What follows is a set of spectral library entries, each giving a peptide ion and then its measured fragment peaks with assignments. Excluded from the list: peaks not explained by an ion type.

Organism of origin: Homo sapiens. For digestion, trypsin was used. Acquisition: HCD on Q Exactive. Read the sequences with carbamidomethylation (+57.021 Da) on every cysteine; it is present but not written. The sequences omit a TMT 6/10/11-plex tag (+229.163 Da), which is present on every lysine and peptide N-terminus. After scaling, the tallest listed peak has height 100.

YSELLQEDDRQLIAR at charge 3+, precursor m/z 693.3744
230.170 | 100% <cleaved tag>; 175.119 | 74% <y1>; 436.259 | 69% <y7^2>; 609.308 | 69% <b3>; 722.393 | 66% <b4>; 378.745 | 47% <y6^2>; 600.383 | 22% <y5>; 835.478 | 21% <b5>;
393.234 | 17% <b1>; 860.443 | 16% <b12^2>; 1207.607 | 15% <b8>; 493.773 | 15% <y8^2>; 472.324 | 14% <y4>; 158.092 | 14% <y1-NH3>; 136.076 | 13% <imm(Y)>; 581.315 | 13% <a3>;
480.264 | 12% <b2>; 246.156 | 12% <y2>; 803.899 | 12% <b11^2>; 916.985 | 11% <b13^2>; 365.239 | 11% <a1>; 229.130 | 11% <y2-NH3>; 969.513 | 10% <y8-NH3>; 1098.556 | 10% <y9-NH3>;
843.946 | 10% <y14^2+i>; 843.446 | 9% <y14^2>; 739.868 | 9% <b10^2>; 1322.639 | 9% <b9>; 359.239 | 8% <y3>; 952.494 | 8% <b14^2>; 854.482 | 8% <y7-NH3>; 739.455 | 8% <y6-NH3>;
735.404 | 8% <y12^2>; 217.081 | 7% <int SE>; 1226.609 | 7% <y10-NH3>
Assignment confidence: 99%

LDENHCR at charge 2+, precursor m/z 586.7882
230.170 | 100% <cleaved tag>; 458.282 | 69% <b2>; 701.365 | 63% <b4>; 715.294 | 63% <y5>; 175.119 | 58% <y1>; 838.423 | 32% <b5>; 810.432 | 27% <a5>; 673.372 | 27% <a4>;
830.322 | 26% <y6>; 343.253 | 25% <b1>; 578.274 | 25% <prec-NH3^2>; 318.123 | 24% <y2-NH3>; 455.183 | 22% <y3-NH3>; 335.149 | 13% <y2>; 419.717 | 12% <b5^2>; 472.209 | 11% <y3>;
569.228 | 10% <y4-NH3>; 158.092 | 9% <y1-NH3>; 133.043 | 9% <imm(C(cam))>; 315.259 | 8% <a1>; 559.328 | 8% <a3>; 499.733 | 6% <b6^2>
Assignment confidence: 98%

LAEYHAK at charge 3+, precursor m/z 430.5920
447.312 | 100% <y2>; 543.333 | 99% <b3>; 230.170 | 71% <cleaved tag>; 376.275 | 48% <y1>; 706.396 | 33% <b4>; 414.291 | 31% <b2>; 343.254 | 25% <b1>; 136.076 | 24% <imm(Y)>;
515.338 | 22% <a3>; 292.689 | 21% <y3^2>; 678.402 | 20% <a4>; 584.371 | 12% <y3>; 315.259 | 9% <a1>; 386.296 | 7% <a2>; 209.103 | 6% <int HA>; 301.130 | 5% <int YH>;
273.134 | 4% <int YH-CO>; 181.108 | 4% <int HA-CO>; 422.230 | 3% <b5^2>; 747.437 | 1% <y4>; 359.250 | 1% <y1-NH3>
Assignment confidence: 99%

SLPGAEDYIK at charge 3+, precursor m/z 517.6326
376.276 | 100% <y1>; 430.286 | 57% <b2>; 489.360 | 55% <y2>; 584.361 | 51% <b4>; 136.076 | 48% <imm(Y)>; 899.466 | 39% <b7>; 230.170 | 38% <cleaved tag>; 317.202 | 27% <b1>;
655.398 | 24% <b5>; 627.402 | 15% <a5>; 402.291 | 15% <a2>; 652.425 | 14% <y3>; 470.188 | 10% <int PGAED>; 784.442 | 7% <b6>; 289.207 | 6% <a1>; 767.451 | 6% <y4>;
227.066 | 5% <int ED-H2O>; 556.364 | 5% <a4>; 355.161 | 3% <int PGAE>; 245.076 | 3% <int ED>; 155.081 | 3% <int PG>; 412.274 | 2% <b2-H2O>; 316.113 | 2% <int AED>; 359.249 | 2% <y1-NH3>;
201.087 | 2% <int AE>; 527.339 | 2% <b3>; 173.092 | 1% <int AE-CO>
Assignment confidence: 99%